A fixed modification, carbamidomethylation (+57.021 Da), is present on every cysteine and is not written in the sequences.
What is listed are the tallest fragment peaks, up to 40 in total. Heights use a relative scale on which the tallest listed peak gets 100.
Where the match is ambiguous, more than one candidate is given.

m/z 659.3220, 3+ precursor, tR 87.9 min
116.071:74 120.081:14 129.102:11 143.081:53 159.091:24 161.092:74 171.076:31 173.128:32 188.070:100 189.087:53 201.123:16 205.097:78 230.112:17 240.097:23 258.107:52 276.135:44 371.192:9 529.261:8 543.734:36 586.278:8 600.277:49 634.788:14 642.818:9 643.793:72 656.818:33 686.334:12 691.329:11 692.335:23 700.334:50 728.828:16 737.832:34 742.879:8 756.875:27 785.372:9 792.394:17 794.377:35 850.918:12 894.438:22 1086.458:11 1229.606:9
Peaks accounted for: [(205.097, "y1 +W"), (276.135, "y2 +A"), (1229.606, "y10"), (894.438, "y15++"), (189.087, "b2 +ST"), (737.832, "b13++"), (794.377, "b14++ +I"), (850.918, "b15++ +I"), (171.076, "b2-H2O"), (258.107, "b3-H2O"), (371.192, "b4-H2O"), (728.828, "b13-H2O++"), (785.372, "b14-H2O++"), (161.092, "a2"), (173.128, "internal-SI-CO"), (201.123, "internal-SI"), (230.112, "internal-TQ"), (159.091, "imm. W")]
Possible identities:
1. STSITQETMSRHDIIAW, very likely
Formula: C84H134N24O29S
Explained intensity: 46%
Cleavages seen: 6 of 16
Protein: Microtubule-associated protein RP/EB family member 2 (MAPRE2, Q15555)
Location: 50-66
Taxon: Homo sapiens
Order not fixed by the main ion series: S1-T2, S3-E7, T8-D13

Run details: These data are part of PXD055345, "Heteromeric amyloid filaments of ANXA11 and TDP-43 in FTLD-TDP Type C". The sample was prepared from Homo sapiens. Conditions of this sample: material: prefrontal cortex, sarkosyl-insoluble filament extract; clinical group: FTLD-TDP type C; extract: sarkosyl-insoluble, chymotrypsin digest; fraction: 4. The peptides result from digestion with chymotrypsin. Fragmentation was carried out by HCD, with Q Exactive Plus as the instrument.